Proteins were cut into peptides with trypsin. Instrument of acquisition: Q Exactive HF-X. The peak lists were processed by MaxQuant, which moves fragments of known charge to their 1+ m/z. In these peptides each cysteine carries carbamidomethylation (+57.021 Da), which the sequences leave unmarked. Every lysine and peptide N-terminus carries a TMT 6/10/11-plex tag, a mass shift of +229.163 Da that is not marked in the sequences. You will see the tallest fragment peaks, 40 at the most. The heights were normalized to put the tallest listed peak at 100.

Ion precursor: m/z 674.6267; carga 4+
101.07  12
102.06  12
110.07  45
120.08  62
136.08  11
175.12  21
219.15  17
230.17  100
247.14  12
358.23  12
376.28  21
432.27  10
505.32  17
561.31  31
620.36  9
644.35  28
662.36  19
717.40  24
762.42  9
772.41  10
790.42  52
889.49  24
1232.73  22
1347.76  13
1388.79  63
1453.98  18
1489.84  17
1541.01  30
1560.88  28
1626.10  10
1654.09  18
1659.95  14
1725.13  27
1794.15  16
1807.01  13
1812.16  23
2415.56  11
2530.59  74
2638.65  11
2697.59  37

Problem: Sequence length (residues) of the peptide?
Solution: A total of 19 residues.

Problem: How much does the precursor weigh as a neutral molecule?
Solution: 2694.478 Da, found by subtracting 1.00728 from the m/z and multiplying the difference by 4.

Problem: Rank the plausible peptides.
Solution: TTETQVFVATPQKNFLQER
Confidence: 99%

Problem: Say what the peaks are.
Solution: y1 175.12 | y9 1388.79 | y10 1489.84 | y11 1560.88 | y12 1659.95 | y13 1807.01 | b2 432.27 | b3 561.31 | b4 662.36 | b5 790.42 | b6 889.49 | b4-H2O 644.35 | b5-H2O 772.41 | a5 762.42 | Q immonium 101.07 | E immonium 102.06 | F immonium 120.08 | whole tag 230.17

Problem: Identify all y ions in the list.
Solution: y1, y9, y10, y11, y12 and y13.

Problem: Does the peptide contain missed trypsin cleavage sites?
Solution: Yes, 1; the enzyme did not cut after K13.

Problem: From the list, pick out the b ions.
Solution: b2, b3, b4, b5 and b6.

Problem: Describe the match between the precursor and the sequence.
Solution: Theoretical m/z = 674.6259, thus error = +1.1 ppm.